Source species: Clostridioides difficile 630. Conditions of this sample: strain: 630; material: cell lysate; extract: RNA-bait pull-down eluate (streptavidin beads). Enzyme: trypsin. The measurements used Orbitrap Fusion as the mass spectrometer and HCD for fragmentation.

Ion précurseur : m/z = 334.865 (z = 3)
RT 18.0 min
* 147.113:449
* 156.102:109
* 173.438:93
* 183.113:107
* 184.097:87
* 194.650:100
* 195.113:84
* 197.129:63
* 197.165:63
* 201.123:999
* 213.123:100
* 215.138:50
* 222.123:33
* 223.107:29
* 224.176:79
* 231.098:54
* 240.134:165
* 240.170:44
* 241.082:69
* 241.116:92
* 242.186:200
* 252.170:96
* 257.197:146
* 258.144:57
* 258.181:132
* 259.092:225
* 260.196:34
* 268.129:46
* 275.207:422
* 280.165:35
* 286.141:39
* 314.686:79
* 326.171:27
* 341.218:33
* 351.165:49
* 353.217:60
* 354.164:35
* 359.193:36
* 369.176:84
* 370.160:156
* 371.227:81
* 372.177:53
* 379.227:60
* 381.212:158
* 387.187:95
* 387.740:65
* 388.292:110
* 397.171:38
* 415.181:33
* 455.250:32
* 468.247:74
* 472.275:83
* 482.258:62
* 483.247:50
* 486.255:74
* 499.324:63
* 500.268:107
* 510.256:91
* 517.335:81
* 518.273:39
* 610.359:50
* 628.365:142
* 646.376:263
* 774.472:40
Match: DLKEEIKK (confidence 0.99)
Matched intensity: 67%
Bonds covered: 6 of 7
From protein: Nucleotide-binding protein CD630_34000 (CD630_34000, Q180P8)
Residues: 145-152
Measured neutral mass: 1001.573 Da
Residues whose order the peaks leave open: D1-L2
Ion assignments: 201.123 -> a2, 147.113 -> y1, 275.207 -> y2, 646.376 -> y5, 259.092 -> int EE, 242.186 -> int LK, 240.134 -> int KE-H2O, 257.197 -> y2-H2O, 628.365 -> y5-H2O, 258.181 -> y2-NH3, 388.292 -> y3, 500.268 -> int LKEE, 194.650 -> y3++, 387.187 -> int KEE, 369.176 -> int KEE-H2O, 371.227 -> int LKE, 517.335 -> y4, 314.686 -> y5-H2O++, 468.247 -> b4-H2O, 486.255 -> b4, 241.082 -> int EE-H2O, 387.740 -> y6++, 499.324 -> y4-H2O, 353.217 -> int LKE-H2O, 379.227 -> y6-NH3++, 258.144 -> int KE, 231.098 -> int EE-CO, 372.177 -> int EEI, 774.472 -> y6, 354.164 -> int EEI-H2O